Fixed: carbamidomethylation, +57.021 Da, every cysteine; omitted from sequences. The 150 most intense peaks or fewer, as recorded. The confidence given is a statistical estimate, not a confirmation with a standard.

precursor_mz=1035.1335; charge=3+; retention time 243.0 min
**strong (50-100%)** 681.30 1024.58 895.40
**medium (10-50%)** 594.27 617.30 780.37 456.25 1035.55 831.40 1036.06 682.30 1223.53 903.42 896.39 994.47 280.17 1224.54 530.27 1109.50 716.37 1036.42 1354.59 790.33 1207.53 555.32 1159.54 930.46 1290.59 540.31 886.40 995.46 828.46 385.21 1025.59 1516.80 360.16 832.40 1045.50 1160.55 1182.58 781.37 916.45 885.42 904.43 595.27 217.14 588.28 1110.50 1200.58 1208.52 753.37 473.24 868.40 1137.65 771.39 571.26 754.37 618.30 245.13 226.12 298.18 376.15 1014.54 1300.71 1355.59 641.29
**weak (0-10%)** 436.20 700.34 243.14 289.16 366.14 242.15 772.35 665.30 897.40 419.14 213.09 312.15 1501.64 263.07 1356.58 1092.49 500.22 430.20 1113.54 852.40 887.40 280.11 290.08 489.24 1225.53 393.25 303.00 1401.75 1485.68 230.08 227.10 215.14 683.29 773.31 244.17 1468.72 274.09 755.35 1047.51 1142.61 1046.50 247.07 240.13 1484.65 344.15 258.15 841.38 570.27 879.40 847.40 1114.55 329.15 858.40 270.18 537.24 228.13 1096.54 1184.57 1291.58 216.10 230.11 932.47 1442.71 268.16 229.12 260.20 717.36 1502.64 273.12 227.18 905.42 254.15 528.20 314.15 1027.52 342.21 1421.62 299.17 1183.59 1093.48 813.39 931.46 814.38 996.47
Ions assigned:
  217.14 a2
  245.13 b2
  273.12 int SAN
  280.17 int PLS-H2O
  289.16 y2
  298.18 int PLS
  314.15 b3-H2O
  329.15 int NDV
  344.15 int SANA
  436.20 y3
  473.24 y4-CH4SO
  500.22 b5-NH3
  537.24 y4
  570.27 b6-H2O
  571.26 b6-NH3
  588.28 b6
  594.27 y5
  595.27 y5+i
  617.30 y6-CH4SO
  618.30 y6-CH4SO+i
  681.30 y6
  682.30 y6+i
  700.34 int PLSIEC
  716.37 y7-CH4SO
  773.31 b8-NH3
  780.37 y7
  781.37 y7+i
  790.33 b8
  831.40 y8-CH4SO
  832.40 y8-CH4SO+i
  885.42 b9-H2O
  886.40 b9-NH3
  887.40 b9-NH3+i
  895.40 y8
  903.42 b9
  904.43 b9+i
  905.42 b9+2i
  930.46 y9-CH4SO
  994.47 y9
  1092.49 y19-NH3²⁺
  1096.54 b11-NH3
  1109.50 y10
  1110.50 y10+i
  1113.54 b11
  1114.55 b11+i
  1182.58 b12-H2O
  1183.59 b12-H2O+i
  1200.58 b12
  1223.53 y11
  1224.54 y11+i
  1225.53 y11+2i
  1354.59 y12
  1355.59 y12+i
  1421.62 y26-NH3²⁺
  1442.71 b14
  1501.64 y13
  1502.64 y13+i
Top hit: LMSANASDLPLSIECFMNDVDVSGTM(+15.99)NR
Posterior probability: 99%
PTMs: oxidation on M26
Chemical formula: C127H207N35O47S4
Calculated monoisotopic mass: 3102.3766 Da
Precursor error: +0.7 ppm
Matched intensity: 49%
Neutral mass: 3102.379 Da
Order not fixed by the main ion series: L1-M2, S3-A6, S7-D8, P10-L11, I13-E14, N27-R28

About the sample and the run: Taxon: Homo sapiens. Sample details: material: cell line; strain: CAOV3. Cleaved with trypsin. Tandem mass spectra were obtained by HCD.